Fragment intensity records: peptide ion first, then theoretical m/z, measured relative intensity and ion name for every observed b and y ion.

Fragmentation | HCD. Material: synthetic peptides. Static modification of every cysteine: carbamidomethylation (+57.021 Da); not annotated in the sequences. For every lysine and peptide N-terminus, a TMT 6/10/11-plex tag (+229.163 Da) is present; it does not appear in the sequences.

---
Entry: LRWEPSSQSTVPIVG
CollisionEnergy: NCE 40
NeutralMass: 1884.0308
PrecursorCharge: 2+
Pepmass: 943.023
msms:
- {mz: 175.108, intensity: 203, annotation: "y2"}
- {mz: 288.192, intensity: 51, annotation: "y3"}
- {mz: 343.254, intensity: 190, annotation: "b1"}
- {mz: 385.245, intensity: 266, annotation: "y4"}
- {mz: 499.355, intensity: 253, annotation: "b2"}
- {mz: 543.301, intensity: 240, annotation: "b7^2"}
- {mz: 607.330, intensity: 1000, annotation: "b8^2"}
- {mz: 650.846, intensity: 848, annotation: "b9^2"}
- {mz: 685.435, intensity: 76, annotation: "b3"}
- {mz: 701.370, intensity: 544, annotation: "b10^2"}
- {mz: 750.904, intensity: 101, annotation: "b11^2"}
- {mz: 814.477, intensity: 532, annotation: "b4"}
- {mz: 998.562, intensity: 76, annotation: "b6"}
- {mz: 1085.594, intensity: 139, annotation: "b7"}
- {mz: 1213.653, intensity: 76, annotation: "b8"}
- {mz: 1300.685, intensity: 89, annotation: "b9"}
- {mz: 1401.732, intensity: 152, annotation: "b10"}

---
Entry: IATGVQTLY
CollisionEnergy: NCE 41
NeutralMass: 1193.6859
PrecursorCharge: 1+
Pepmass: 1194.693
msms:
- {mz: 182.081, intensity: 20, annotation: "y1"}
- {mz: 295.165, intensity: 10, annotation: "y2"}
- {mz: 343.254, intensity: 1000, annotation: "b1"}
- {mz: 414.291, intensity: 770, annotation: "b2"}
- {mz: 515.339, intensity: 560, annotation: "b3"}
- {mz: 572.361, intensity: 930, annotation: "b4"}
- {mz: 671.429, intensity: 290, annotation: "b5"}
- {mz: 799.488, intensity: 170, annotation: "b6"}
- {mz: 900.535, intensity: 20, annotation: "b7"}

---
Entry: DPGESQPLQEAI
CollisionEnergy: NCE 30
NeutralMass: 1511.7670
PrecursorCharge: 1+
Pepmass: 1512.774
msms:
- {mz: 345.197, intensity: 410, annotation: "b1"}
- {mz: 628.314, intensity: 260, annotation: "b4"}
- {mz: 670.377, intensity: 290, annotation: "y6"}
- {mz: 715.346, intensity: 180, annotation: "b5"}
- {mz: 843.405, intensity: 1000, annotation: "b6"}
- {mz: 940.457, intensity: 90, annotation: "b7"}
- {mz: 1053.541, intensity: 290, annotation: "b8"}
- {mz: 1168.584, intensity: 720, annotation: "y11"}
- {mz: 1181.600, intensity: 340, annotation: "b9"}
- {mz: 1310.643, intensity: 390, annotation: "b10"}
- {mz: 1381.680, intensity: 280, annotation: "b11"}

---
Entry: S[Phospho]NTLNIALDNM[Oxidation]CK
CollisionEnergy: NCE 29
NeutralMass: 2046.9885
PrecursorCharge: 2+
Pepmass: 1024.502
msms:
- {mz: 376.276, intensity: 500, annotation: "y1"}
- {mz: 397.169, intensity: 460, annotation: "b1"}
- {mz: 511.211, intensity: 160, annotation: "b2"}
- {mz: 536.306, intensity: 300, annotation: "y2"}
- {mz: 612.259, intensity: 140, annotation: "b3"}
- {mz: 683.342, intensity: 190, annotation: "y3"}
- {mz: 725.343, intensity: 130, annotation: "b4"}
- {mz: 797.385, intensity: 1000, annotation: "y4"}
- {mz: 839.386, intensity: 430, annotation: "b5"}
- {mz: 912.412, intensity: 370, annotation: "y5"}
- {mz: 1096.533, intensity: 670, annotation: "y7"}
- {mz: 1136.591, intensity: 210, annotation: "b8"}
- {mz: 1209.617, intensity: 260, annotation: "y8"}
- {mz: 1251.618, intensity: 470, annotation: "b9"}
- {mz: 1323.660, intensity: 280, annotation: "y9"}
- {mz: 1436.744, intensity: 120, annotation: "y10"}

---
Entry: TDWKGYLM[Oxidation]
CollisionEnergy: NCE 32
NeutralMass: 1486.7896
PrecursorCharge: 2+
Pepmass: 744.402
msms:
- {mz: 166.053, intensity: 60, annotation: "y1"}
- {mz: 279.137, intensity: 50, annotation: "y2"}
- {mz: 331.218, intensity: 120, annotation: "b1"}
- {mz: 446.245, intensity: 710, annotation: "b2"}
- {mz: 495.295, intensity: 210, annotation: "b4^2"}
- {mz: 523.805, intensity: 180, annotation: "b5^2"}
- {mz: 605.337, intensity: 1000, annotation: "b6^2"}
- {mz: 632.324, intensity: 70, annotation: "b3"}
- {mz: 661.879, intensity: 920, annotation: "b7^2"}
- {mz: 856.480, intensity: 20, annotation: "y5"}
- {mz: 989.582, intensity: 20, annotation: "b4"}
- {mz: 1042.559, intensity: 100, annotation: "y6"}
- {mz: 1046.604, intensity: 20, annotation: "b5"}
- {mz: 1157.586, intensity: 30, annotation: "y7"}
- {mz: 1209.667, intensity: 30, annotation: "b6"}
- {mz: 1322.751, intensity: 20, annotation: "b7"}

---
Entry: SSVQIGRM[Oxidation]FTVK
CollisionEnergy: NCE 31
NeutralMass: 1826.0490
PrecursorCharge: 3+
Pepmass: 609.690
msms:
- {mz: 376.276, intensity: 500, annotation: "y1"}
- {mz: 479.288, intensity: 1000, annotation: "b7^2"}
- {mz: 576.392, intensity: 500, annotation: "y3"}
- {mz: 631.361, intensity: 500, annotation: "b4"}

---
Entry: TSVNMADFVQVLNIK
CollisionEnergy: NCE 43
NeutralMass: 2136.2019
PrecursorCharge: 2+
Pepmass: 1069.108
msms:
- {mz: 331.218, intensity: 380, annotation: "b1"}
- {mz: 376.276, intensity: 760, annotation: "y1"}
- {mz: 418.250, intensity: 620, annotation: "b2"}
- {mz: 489.360, intensity: 230, annotation: "y2"}
- {mz: 517.318, intensity: 340, annotation: "b3"}
- {mz: 603.403, intensity: 340, annotation: "y3"}
- {mz: 631.361, intensity: 800, annotation: "b4"}
- {mz: 716.487, intensity: 250, annotation: "y4"}
- {mz: 762.402, intensity: 320, annotation: "b5"}
- {mz: 815.555, intensity: 90, annotation: "y5"}
- {mz: 833.439, intensity: 210, annotation: "b6"}
- {mz: 943.614, intensity: 70, annotation: "y6"}
- {mz: 948.466, intensity: 1000, annotation: "b7"}
- {mz: 1095.534, intensity: 280, annotation: "b8"}
- {mz: 1189.751, intensity: 30, annotation: "y8"}
- {mz: 1194.603, intensity: 150, annotation: "b9"}
- {mz: 1322.661, intensity: 90, annotation: "b10"}